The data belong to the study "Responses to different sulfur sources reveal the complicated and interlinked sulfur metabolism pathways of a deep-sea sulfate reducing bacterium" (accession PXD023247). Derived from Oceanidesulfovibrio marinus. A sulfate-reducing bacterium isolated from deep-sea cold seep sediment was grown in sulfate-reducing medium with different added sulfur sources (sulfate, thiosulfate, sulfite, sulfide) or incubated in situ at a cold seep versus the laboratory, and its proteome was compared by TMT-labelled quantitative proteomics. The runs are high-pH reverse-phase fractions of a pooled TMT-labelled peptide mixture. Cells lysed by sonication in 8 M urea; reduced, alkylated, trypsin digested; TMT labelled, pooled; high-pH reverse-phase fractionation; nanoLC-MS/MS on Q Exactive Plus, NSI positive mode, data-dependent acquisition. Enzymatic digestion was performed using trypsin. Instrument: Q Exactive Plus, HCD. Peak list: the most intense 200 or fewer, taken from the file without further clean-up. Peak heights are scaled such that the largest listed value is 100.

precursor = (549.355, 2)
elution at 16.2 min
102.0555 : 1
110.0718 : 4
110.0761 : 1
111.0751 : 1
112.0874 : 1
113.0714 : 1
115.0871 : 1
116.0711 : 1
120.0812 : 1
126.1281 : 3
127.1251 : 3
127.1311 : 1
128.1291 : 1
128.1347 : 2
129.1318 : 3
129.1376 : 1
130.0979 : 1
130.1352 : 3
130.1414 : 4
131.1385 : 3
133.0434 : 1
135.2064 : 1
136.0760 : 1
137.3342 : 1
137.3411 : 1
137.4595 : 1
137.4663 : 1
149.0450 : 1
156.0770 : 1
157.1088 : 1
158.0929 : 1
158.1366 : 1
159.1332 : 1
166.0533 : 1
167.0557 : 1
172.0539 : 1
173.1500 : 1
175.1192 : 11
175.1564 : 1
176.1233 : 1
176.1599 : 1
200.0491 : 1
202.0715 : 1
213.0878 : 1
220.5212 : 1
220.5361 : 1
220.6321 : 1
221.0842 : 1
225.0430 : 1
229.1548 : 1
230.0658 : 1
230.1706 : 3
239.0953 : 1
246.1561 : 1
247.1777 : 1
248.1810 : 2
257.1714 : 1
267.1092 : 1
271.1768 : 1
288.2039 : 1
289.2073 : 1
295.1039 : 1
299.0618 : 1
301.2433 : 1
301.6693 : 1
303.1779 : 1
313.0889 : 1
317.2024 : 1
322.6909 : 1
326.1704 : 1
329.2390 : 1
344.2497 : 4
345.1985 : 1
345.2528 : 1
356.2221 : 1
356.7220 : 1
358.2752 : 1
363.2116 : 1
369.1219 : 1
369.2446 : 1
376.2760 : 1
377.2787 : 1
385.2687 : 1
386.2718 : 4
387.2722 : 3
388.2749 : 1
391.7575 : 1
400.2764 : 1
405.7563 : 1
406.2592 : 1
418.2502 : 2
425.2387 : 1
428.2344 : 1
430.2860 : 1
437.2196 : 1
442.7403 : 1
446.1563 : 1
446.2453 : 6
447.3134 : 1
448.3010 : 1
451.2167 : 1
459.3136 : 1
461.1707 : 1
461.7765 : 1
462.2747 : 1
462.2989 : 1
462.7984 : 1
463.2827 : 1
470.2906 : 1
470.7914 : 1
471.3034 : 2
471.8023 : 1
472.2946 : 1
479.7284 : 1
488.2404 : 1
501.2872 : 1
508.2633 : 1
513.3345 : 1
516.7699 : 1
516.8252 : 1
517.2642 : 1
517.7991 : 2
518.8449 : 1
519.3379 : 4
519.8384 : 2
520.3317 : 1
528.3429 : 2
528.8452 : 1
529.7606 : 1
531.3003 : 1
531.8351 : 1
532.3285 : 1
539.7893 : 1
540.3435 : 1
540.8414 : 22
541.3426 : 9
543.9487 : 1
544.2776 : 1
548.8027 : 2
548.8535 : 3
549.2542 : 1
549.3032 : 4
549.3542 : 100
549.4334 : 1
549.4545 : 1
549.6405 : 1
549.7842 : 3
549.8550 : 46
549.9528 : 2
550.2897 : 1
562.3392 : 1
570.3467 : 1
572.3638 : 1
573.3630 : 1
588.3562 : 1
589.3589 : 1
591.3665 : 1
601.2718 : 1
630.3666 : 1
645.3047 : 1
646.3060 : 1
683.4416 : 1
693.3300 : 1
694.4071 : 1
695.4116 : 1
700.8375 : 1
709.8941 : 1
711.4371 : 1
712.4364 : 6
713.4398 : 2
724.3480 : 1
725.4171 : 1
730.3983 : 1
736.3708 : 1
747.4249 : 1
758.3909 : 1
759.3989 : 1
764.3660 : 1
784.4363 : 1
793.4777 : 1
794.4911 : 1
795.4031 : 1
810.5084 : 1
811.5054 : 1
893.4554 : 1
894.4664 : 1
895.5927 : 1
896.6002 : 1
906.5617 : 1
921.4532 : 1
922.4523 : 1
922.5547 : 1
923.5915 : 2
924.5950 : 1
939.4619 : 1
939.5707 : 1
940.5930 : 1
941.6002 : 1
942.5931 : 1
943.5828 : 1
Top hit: [+229.1629]-RPVEVLR (0.50); none of these (0.50)
Precursor neutral mass: 1096.695 Da
Ion assignments:
- immonium E, 102.06
- immonium R-NH3, 112.09
- reporter, 126.13
- reporter, 127.13
- reporter, 127.13
- reporter, 128.13
- reporter, 128.13
- reporter, 129.13
- reporter, 129.14
- reporter, 130.14
- reporter, 130.14
- reporter, 131.14
- y1-H2O, 157.11
- y1-NH3, 158.09
- y1, 175.12
- y1 iso1, 176.12
- whole tag, 230.17
- y2-NH3, 271.18
- y2, 288.20
- int. PVE, 326.17
- b4++, 356.22
- b4++ iso1, 356.72
- a1, 358.28
- b1, 386.27
- b5++, 405.76
- b5++ iso1, 406.26
- int. PVEV, 425.24
- b6++, 462.30
- b6++ iso1, 462.80
- prec-NH3++, 540.84
- prec-NH3++ iso1, 541.34
- prec++, 549.35
- a4, 683.44
- b4-NH3, 694.41
- b4-NH3 iso1, 695.41
- b4, 711.44
- y6, 712.44
- y6 iso1, 713.44
- b5-NH3, 793.48
- b5, 810.51
- b5 iso1, 811.51
- a6, 895.59
- a6 iso1, 896.60
- b6-NH3, 906.56
- b6, 923.59
- b6 iso1, 924.60